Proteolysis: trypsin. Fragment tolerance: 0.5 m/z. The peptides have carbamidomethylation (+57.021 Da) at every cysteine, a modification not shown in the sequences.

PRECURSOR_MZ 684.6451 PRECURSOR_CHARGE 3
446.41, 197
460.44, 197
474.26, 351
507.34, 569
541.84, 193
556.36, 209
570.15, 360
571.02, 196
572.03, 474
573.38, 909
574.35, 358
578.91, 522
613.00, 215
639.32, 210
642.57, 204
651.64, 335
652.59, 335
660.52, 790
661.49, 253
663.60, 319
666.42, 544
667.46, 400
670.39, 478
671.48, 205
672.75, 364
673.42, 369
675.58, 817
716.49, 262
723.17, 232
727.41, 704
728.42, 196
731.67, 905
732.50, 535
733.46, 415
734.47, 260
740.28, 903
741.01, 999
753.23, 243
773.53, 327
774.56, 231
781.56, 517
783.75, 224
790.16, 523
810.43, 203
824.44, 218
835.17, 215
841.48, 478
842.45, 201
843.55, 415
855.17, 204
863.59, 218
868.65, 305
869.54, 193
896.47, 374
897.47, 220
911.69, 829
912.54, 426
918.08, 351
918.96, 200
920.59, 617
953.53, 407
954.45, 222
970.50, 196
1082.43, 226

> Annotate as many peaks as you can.
y5+ 507.34, y6+ +Y 670.39, y7+ +G 727.41, y8+ +N 841.48, y9+ +E 970.50, y11++ +GE 578.91, y12++ +Y 660.52, y13++ +C 740.28, y14++ +V 790.16, y15++ +F 863.59, y16++ +N 920.59, b4+ 474.26, b5+ +V 573.38, b7+ +CY 896.47, b11++ 663.60, b13++ +GY 773.53, b16++ +SAM 918.08, y8-NH3+ 824.44, b5-NH3+ 556.36, b8+ or b17++ 953.53, b9+ or y10-NH3+ 1082.43, b5+ iso1 574.35, y6+ iso1 671.48, y7+ iso1 728.42, y8+ iso1 842.45, b7+ iso1 897.47

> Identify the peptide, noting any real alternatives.
VINFVCYGEENGYSAMAK (0.99)